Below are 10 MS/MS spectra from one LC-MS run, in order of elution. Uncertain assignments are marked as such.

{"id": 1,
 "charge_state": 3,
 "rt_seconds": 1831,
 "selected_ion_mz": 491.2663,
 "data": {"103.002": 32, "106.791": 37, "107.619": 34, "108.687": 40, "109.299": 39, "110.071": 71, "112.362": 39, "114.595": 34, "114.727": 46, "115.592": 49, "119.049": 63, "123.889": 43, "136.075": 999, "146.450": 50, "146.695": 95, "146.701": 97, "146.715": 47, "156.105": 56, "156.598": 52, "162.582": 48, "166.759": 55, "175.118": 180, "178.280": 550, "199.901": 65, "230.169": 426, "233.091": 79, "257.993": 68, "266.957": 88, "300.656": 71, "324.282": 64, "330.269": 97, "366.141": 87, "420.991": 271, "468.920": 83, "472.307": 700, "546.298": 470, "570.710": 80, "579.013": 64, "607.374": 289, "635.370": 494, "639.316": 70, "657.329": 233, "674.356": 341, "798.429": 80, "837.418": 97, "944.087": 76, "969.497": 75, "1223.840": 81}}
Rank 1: K[TMT6plex]NYYQGQSVR
Chance of being right: 0.80
Peak identities: 175.118 y1, 546.298 y5, 674.356 y6, 837.418 y7, 472.307 b2, 635.370 b3, 798.429 b4, 657.329 y6-NH3, 330.269 a1, 607.374 a3, 136.075 imm(Y), 230.169 cleaved tag

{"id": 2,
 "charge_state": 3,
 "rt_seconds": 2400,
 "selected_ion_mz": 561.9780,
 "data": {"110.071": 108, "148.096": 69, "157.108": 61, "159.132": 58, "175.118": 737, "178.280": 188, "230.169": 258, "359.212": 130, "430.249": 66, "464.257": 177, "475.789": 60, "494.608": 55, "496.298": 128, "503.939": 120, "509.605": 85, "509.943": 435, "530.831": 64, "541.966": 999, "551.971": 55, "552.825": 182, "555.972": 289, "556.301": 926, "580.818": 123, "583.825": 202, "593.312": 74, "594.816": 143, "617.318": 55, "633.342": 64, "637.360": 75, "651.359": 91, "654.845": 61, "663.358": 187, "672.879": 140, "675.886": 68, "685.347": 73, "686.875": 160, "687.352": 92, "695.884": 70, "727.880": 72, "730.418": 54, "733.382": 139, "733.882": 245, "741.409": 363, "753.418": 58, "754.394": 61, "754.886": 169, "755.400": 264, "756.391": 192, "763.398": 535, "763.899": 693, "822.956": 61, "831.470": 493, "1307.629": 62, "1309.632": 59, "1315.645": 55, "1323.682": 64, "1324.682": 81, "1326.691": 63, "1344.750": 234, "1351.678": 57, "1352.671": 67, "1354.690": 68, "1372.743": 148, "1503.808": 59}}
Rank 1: [TMT6plex]-EAYK[TMT6plex]SEIAHR plus a sodium ion in place of a proton (+21.982 Da), site not determined
Chance of being right: 0.90
Peak identities: 175.118 y1, 496.298 y4, 663.358 y9²⁺, 359.212 b1, 430.249 b2, 593.312 b3, 475.789 b4²⁺, 594.816 b6²⁺, 651.359 b7²⁺, 1372.743 b8, 686.875 b8²⁺, 755.400 b9²⁺, 157.108 y1-H2O, 654.845 y9-NH3²⁺, 1344.750 a8, 555.972 prec-H2O³⁺, 556.301 prec-NH3³⁺, 110.071 imm(H), 230.169 cleaved tag

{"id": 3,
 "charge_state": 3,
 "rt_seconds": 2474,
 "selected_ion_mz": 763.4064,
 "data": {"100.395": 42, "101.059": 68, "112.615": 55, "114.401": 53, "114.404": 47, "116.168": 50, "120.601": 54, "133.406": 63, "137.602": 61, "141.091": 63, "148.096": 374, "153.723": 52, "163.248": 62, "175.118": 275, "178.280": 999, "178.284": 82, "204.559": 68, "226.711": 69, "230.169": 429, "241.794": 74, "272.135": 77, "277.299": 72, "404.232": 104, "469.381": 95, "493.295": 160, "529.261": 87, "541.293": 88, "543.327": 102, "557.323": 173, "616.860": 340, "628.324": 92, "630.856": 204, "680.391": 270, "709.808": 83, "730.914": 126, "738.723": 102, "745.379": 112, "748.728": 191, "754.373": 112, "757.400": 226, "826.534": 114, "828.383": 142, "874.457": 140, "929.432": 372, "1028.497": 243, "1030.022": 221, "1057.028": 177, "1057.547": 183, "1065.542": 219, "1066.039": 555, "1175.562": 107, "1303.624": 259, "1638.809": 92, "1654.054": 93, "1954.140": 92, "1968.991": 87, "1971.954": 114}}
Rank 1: [TMT6plex]-SSHSK[TMT6plex]QFVTSSTTYNR
Chance of being right: 0.99
Peak identities: 175.118 y1, 828.383 y7, 929.432 y8, 1028.497 y9, 1175.562 y10, 1303.624 y11, 874.457 y13²⁺, 404.232 b2, 541.293 b3, 628.324 b4, 493.295 b5²⁺, 557.323 b6²⁺, 630.856 b7²⁺, 680.391 b8²⁺, 730.914 b9²⁺, 1057.547 b15²⁺, 272.135 y2-NH3, 757.400 prec-H2O³⁺, 230.169 cleaved tag

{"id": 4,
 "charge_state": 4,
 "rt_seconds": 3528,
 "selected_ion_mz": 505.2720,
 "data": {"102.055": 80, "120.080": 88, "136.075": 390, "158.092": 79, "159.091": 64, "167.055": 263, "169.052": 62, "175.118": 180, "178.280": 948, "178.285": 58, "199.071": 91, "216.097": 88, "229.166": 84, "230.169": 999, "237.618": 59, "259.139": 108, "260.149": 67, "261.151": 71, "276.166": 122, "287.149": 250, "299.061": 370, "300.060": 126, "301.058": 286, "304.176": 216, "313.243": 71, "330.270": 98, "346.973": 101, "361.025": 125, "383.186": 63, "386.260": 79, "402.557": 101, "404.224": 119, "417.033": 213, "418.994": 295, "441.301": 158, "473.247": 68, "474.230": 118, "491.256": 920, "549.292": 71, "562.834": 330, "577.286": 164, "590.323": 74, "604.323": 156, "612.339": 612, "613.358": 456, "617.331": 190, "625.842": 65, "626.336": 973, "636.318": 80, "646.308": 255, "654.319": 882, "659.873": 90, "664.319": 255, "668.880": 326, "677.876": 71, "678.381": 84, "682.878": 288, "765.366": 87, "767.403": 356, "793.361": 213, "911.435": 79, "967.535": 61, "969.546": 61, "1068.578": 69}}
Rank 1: FRWSSETK[TMT6plex]LYSQTR
Chance of being right: 0.99
Peak identities: 175.118 y1, 276.166 y2, 404.224 y3, 491.256 y4, 654.319 y5, 767.403 y6, 562.834 y7²⁺, 613.358 y8²⁺, 677.876 y9²⁺, 304.176 b2, 577.286 b4, 664.319 b5, 793.361 b6, 626.336 b8²⁺, 682.878 b9²⁺, 158.092 y1-NH3, 259.139 y2-NH3, 473.247 y4-H2O, 474.230 y4-NH3, 237.618 y4-NH3²⁺, 287.149 b2-NH3, 646.308 b5-H2O, 617.331 b8-H2O²⁺, 549.292 a4, 765.366 a6, 216.097 internal-SQ, 102.055 imm(E), 120.080 imm(F), 136.075 imm(Y), 159.091 imm(W), 230.169 cleaved tag, 678.381 y9²⁺+i

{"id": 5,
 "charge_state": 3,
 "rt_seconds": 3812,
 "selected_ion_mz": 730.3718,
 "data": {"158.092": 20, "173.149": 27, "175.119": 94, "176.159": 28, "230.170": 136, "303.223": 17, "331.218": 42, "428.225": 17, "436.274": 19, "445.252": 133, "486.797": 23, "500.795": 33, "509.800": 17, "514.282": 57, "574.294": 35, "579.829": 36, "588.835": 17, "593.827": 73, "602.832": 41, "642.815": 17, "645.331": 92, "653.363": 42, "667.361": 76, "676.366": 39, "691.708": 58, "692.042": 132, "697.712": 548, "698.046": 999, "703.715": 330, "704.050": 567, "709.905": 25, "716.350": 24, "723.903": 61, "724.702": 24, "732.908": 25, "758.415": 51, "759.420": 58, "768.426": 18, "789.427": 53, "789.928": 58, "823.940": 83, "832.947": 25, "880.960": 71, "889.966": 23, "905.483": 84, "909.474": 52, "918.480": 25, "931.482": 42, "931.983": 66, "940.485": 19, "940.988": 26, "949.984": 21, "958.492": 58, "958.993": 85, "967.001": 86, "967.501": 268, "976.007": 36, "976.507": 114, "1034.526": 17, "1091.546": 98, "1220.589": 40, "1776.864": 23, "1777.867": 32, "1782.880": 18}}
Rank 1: [TMT6plex]-TNS[Phospho]K[TMT6plex]EGEFIAEGGGVR
Chance of being right: 0.85
Lower-ranked matches: [TMT6plex]-T[Phospho]NSK[TMT6plex]EGEFIAEGGGVR [0.10]
The doubt is over which residue is modified.
Peak identities, assuming the first: 175.119 y1, 574.294 y6, 645.331 y7, 758.415 y8, 905.483 y9, 1034.526 y10, 1091.546 y11, 1220.589 y12, 789.427 y13²⁺, 331.218 b1, 642.815 b7²⁺, 716.350 b8²⁺, 158.092 y1-NH3, 428.225 y5-NH3, 514.282 b3-H3PO4, 436.274 b4-H3PO4²⁺, 500.795 b5-H3PO4²⁺, 593.827 b7-H3PO4²⁺, 667.361 b8-H3PO4²⁺, 723.903 b9-H3PO4²⁺, 759.420 b10-H3PO4²⁺, 823.940 b11-H3PO4²⁺, 880.960 b13-H3PO4²⁺, 909.474 b14-H3PO4²⁺, 303.223 a1, 697.712 prec-H3PO4³⁺, 724.702 prec-NH3³⁺, 230.170 cleaved tag, 698.046 prec-H3PO4³⁺+i, 789.928 y13²⁺+i

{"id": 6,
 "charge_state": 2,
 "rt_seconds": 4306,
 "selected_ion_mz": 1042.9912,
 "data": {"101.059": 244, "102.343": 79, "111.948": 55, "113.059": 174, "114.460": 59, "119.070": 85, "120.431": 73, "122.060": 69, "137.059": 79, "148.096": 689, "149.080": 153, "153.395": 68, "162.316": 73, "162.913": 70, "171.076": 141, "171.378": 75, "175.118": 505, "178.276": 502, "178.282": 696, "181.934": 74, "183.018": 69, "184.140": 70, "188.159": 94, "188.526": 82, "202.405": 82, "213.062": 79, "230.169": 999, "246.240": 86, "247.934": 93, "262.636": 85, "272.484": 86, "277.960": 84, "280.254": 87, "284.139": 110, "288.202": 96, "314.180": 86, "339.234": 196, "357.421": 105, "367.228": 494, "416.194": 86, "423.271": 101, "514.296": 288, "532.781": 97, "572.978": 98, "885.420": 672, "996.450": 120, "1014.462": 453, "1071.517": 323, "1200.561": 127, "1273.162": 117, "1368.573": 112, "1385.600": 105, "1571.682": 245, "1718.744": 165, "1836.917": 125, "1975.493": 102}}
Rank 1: [TMT6plex]-HFWQQDEPQSPWDR
Chance of being right: 0.90
Peak identities: 175.118 y1, 885.420 y7, 1014.462 y8, 1385.600 y11, 1571.682 y12, 1718.744 y13, 367.228 b1, 514.296 b2, 1071.517 b6, 1200.561 b7, 996.450 y8-H2O, 1368.573 y11-NH3, 339.234 a1, 230.169 cleaved tag

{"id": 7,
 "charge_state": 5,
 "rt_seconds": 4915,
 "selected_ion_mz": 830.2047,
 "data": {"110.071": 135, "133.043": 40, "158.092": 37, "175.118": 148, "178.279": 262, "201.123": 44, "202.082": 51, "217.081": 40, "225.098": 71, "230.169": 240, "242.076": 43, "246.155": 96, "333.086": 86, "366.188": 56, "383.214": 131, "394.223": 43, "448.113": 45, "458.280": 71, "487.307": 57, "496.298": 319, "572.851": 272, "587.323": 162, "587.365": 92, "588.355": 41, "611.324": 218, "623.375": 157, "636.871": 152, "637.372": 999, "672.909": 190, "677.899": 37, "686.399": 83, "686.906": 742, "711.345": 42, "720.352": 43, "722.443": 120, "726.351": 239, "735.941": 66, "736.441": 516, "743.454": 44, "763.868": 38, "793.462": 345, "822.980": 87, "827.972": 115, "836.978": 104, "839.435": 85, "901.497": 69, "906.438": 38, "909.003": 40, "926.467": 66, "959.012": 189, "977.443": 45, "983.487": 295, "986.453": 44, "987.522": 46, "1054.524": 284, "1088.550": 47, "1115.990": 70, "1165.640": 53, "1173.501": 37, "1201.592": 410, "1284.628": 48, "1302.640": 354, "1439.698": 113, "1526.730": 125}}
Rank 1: [TMT6plex]-K[Succinyl]EVTK[TMT6plex]EVVNSEDGSDC[Carbamidomethyl]GDLSHTFAGSLDDLHAR
Chance of being right: 0.40
Peak identities: 175.118 y1, 246.155 y2, 383.214 y3, 496.298 y4, 611.324 y5, 726.351 y6, 839.435 y7, 926.467 y8, 983.487 y9, 1054.524 y10, 1201.592 y11, 1302.640 y12, 1439.698 y13, 720.352 y13²⁺, 1526.730 y14, 763.868 y14²⁺, 906.438 y17²⁺, 986.453 y18²⁺, 1115.990 y21²⁺, 1173.501 y22²⁺, 458.280 b1, 587.323 b2, 394.223 b4²⁺, 572.851 b5²⁺, 637.372 b6²⁺, 686.906 b7²⁺, 736.441 b8²⁺, 793.462 b9²⁺, 836.978 b10²⁺, 901.497 b11²⁺, 959.012 b12²⁺, 987.522 b13²⁺, 1088.550 b15²⁺, 158.092 y1-NH3, 366.188 y3-NH3, 1284.628 y12-H2O, 711.345 y13-H2O²⁺, 977.443 y18-H2O²⁺, 677.899 b7-H2O²⁺, 827.972 b10-H2O²⁺, 201.123 internal-VT, 202.082 internal-NS, 217.081 internal-SE, 225.098 internal-SH, 333.086 internal-DC[Carbamidomethyl]G, 448.113 internal-DC[Carbamidomethyl]GD, 487.307 internal-K[TMT6plex]E, 588.355 internal-TK[TMT6plex]E, 110.071 imm(H), 133.043 imm(C(cam)), 230.169 cleaved tag

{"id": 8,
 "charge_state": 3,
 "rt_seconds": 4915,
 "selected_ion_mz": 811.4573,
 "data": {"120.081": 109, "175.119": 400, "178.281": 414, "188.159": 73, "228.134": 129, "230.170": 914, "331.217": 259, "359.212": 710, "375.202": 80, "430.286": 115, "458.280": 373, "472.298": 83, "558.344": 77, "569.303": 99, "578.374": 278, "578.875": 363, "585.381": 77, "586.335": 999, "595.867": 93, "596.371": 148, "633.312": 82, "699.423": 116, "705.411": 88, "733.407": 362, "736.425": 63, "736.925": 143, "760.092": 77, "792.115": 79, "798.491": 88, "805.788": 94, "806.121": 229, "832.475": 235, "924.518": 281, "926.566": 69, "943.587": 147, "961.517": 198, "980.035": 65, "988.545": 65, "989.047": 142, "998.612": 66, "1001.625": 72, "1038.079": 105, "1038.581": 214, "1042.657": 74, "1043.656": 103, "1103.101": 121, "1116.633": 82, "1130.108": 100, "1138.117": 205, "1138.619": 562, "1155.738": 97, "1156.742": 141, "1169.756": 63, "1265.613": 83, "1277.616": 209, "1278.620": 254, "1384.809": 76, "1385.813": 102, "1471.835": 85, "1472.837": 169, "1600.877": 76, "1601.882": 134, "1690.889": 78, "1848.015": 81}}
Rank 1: [TMT6plex]-EVQFVESGGDLVK[TMT6plex]PGGSLR
Chance of being right: 0.75
Peak identities: 175.119 y1, 943.587 y7, 472.298 y7²⁺, 1042.657 y8, 1155.738 y9, 578.374 y9²⁺, 1384.809 y12, 1471.835 y13, 736.425 y13²⁺, 1600.877 y14, 359.212 b1, 458.280 b2, 586.335 b3, 733.407 b4, 832.475 b5, 961.517 b6, 1277.616 b10, 926.566 y7-NH3, 331.217 a1, 430.286 a2, 558.344 a3, 705.411 a4, 228.134 internal-VQ, 375.202 internal-VQF, 120.081 imm(F), 230.170 cleaved tag, 578.875 y9²⁺+i, 1278.620 b10+i, 1385.813 y12+i, 1601.882 y14+i

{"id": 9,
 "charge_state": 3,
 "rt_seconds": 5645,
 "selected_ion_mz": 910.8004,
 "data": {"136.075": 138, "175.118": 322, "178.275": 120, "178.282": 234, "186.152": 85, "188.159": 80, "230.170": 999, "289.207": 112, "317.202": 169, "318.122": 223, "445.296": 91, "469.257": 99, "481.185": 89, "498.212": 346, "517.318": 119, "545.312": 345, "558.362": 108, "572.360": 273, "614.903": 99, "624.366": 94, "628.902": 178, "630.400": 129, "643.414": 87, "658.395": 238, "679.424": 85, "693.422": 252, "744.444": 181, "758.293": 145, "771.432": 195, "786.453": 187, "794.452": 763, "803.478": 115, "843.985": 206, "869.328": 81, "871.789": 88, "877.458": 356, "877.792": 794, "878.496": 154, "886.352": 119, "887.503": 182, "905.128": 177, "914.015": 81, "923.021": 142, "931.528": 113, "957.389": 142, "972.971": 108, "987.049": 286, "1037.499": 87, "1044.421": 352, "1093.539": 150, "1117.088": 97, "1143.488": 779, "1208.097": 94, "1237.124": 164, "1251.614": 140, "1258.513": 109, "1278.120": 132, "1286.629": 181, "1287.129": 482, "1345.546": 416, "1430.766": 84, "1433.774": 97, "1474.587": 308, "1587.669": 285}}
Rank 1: [TMT6plex]-SK[Succinyl]IQK[TMT6plex]LESDVSAQMEYC[Carbamidomethyl]R
Chance of being right: 0.90
Peak identities: 175.118 y1, 498.212 y3, 758.293 y5, 886.352 y6, 957.389 y7, 1044.421 y8, 1143.488 y9, 1258.513 y10, 1345.546 y11, 1474.587 y12, 1587.669 y13, 972.971 y14²⁺, 1093.539 y16²⁺, 317.202 b1, 545.312 b2, 658.395 b3, 786.453 b4, 572.360 b5²⁺, 628.902 b6²⁺, 693.422 b7²⁺, 794.452 b9²⁺, 843.985 b10²⁺, 887.503 b11²⁺, 923.021 b12²⁺, 987.049 b13²⁺, 1117.088 b15²⁺, 318.122 y2-NH3, 481.185 y3-NH3, 869.328 y6-NH3, 878.496 b11-H2O²⁺, 914.015 b12-H2O²⁺, 289.207 a1, 517.318 a2, 630.400 a3, 905.128 prec-NH3³⁺, 136.075 imm(Y), 230.170 cleaved tag

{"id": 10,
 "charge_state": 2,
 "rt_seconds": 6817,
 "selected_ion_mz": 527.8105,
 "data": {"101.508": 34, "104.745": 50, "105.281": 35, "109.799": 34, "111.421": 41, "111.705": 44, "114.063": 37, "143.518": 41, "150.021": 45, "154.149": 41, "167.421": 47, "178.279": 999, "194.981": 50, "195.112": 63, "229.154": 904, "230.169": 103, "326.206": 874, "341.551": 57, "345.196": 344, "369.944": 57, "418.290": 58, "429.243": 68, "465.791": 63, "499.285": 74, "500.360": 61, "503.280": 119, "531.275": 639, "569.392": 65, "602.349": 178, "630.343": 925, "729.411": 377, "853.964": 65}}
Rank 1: [TMT6plex]-DWVVPPL
Chance of being right: 0.95
Peak identities: 229.154 y2, 326.206 y3, 345.196 b1, 531.275 b2, 630.343 b3, 729.411 b4, 503.280 a2, 602.349 a3, 195.112 internal-PP, 230.169 cleaved tag

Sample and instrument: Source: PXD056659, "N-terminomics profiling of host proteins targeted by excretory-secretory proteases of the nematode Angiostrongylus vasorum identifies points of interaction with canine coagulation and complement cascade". Species in the dataset: Canis lupus familiaris and Angiostrongylus vasorum. Conditions of this sample: material: plasma (citrate); health: healthy; tmt channels: Angiostrongylus vasorum ESP-treated and PBS control, 5 dogs each; extract: post-polymer N-terminal peptides (TAILS). The protease here was trypsin. Instrument = Orbitrap Fusion Lumos; fragmentation = HCD.